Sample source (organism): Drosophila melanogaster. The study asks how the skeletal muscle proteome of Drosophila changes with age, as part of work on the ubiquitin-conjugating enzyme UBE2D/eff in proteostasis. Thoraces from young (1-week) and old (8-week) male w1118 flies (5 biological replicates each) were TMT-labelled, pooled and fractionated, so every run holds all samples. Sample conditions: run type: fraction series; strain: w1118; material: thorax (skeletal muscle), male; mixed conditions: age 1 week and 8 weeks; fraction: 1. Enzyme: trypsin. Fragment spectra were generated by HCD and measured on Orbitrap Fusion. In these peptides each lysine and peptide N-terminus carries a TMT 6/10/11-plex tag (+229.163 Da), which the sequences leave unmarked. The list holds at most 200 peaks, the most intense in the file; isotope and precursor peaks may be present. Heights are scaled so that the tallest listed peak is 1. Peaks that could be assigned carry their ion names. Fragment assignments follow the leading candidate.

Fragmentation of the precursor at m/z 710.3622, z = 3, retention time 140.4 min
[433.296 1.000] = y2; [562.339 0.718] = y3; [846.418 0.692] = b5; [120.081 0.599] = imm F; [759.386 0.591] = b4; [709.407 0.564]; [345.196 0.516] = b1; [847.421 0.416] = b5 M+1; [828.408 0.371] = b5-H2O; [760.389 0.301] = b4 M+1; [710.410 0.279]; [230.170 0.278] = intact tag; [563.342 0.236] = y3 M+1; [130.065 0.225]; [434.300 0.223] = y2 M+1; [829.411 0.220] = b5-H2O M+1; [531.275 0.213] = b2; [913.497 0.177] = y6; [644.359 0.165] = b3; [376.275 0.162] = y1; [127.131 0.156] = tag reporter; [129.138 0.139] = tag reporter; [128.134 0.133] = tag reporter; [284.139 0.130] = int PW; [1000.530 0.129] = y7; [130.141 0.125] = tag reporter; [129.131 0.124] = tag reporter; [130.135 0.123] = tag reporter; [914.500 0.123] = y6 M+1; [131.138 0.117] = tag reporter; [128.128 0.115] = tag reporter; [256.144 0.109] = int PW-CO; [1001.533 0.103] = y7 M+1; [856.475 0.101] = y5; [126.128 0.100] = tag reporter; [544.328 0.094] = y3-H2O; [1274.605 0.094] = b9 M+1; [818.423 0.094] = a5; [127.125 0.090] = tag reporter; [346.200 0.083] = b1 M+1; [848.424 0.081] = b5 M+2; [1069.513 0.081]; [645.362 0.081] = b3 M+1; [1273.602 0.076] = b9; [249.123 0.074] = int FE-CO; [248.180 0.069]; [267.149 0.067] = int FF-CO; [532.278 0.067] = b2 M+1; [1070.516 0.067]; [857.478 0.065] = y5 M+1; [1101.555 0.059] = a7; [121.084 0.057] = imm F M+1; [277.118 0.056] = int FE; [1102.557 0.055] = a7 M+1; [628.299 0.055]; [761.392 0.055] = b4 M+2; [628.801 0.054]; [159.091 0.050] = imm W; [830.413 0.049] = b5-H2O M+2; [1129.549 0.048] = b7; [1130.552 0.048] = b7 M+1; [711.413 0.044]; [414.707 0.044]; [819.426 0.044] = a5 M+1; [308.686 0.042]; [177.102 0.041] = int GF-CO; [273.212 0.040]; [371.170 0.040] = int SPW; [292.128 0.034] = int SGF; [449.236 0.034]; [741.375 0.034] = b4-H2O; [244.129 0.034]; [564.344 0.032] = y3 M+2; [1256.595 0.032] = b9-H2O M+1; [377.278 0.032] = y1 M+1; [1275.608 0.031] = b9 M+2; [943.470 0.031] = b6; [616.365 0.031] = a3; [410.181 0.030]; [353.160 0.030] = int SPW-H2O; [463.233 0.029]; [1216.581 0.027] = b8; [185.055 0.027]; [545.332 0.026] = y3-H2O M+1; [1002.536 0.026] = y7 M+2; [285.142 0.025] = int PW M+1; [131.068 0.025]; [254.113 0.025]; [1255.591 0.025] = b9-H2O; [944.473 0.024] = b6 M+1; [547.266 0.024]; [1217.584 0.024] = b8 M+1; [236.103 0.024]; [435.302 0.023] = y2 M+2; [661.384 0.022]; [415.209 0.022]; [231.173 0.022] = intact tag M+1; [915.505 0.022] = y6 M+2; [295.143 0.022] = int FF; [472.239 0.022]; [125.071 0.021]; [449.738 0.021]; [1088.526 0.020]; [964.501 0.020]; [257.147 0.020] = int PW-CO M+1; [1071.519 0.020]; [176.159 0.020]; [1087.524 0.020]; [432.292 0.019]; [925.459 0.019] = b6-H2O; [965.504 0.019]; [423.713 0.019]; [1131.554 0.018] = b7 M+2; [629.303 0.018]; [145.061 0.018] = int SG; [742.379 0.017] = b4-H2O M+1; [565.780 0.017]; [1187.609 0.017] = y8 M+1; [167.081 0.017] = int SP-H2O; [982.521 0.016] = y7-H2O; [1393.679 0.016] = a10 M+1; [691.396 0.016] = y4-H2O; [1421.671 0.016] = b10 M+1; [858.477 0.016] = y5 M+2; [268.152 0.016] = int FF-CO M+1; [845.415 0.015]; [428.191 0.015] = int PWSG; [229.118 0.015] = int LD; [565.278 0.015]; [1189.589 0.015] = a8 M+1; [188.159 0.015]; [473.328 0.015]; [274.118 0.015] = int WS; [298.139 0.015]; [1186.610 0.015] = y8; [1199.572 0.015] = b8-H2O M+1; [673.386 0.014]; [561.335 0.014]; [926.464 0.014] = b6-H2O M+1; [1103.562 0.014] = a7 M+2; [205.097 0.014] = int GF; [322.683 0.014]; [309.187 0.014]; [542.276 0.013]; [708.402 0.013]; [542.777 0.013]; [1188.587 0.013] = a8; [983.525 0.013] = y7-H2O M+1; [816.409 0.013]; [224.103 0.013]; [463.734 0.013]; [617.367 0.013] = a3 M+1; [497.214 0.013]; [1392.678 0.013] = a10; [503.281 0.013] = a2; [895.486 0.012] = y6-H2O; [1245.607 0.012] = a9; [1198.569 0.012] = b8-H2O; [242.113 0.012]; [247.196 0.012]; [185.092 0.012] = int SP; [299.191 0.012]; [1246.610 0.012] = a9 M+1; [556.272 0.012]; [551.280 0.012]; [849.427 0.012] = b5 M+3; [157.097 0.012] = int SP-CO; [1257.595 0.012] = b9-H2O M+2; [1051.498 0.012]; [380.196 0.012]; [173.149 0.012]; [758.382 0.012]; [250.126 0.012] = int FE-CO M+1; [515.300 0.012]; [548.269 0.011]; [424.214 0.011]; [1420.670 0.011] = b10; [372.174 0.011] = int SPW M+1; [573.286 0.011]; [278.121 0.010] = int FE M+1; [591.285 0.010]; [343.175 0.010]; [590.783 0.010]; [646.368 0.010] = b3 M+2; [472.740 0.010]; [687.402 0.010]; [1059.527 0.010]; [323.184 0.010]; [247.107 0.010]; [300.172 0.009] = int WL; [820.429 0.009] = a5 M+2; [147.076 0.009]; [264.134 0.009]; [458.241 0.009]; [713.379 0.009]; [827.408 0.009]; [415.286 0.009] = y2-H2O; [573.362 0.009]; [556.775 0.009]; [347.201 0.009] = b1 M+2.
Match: DWLDSPWSGFFEGK
Confidence: very strong, 99%
Could also be: n/a
Modifications: only the fixed ones
Elemental formula: C96[13C]8H143N19[15N]2O27
Mass error: -1.1 ppm
Matched intensity: 81%
Bonds covered: 13 of 13
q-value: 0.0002
Protein match: 2-oxoglutarate dehydrogenase, mitochondrial (Ogdh1, A8JNU6)
Protein positions: 577-590
Taxon: Drosophila melanogaster
Precursor neutral mass: 2128.065 Da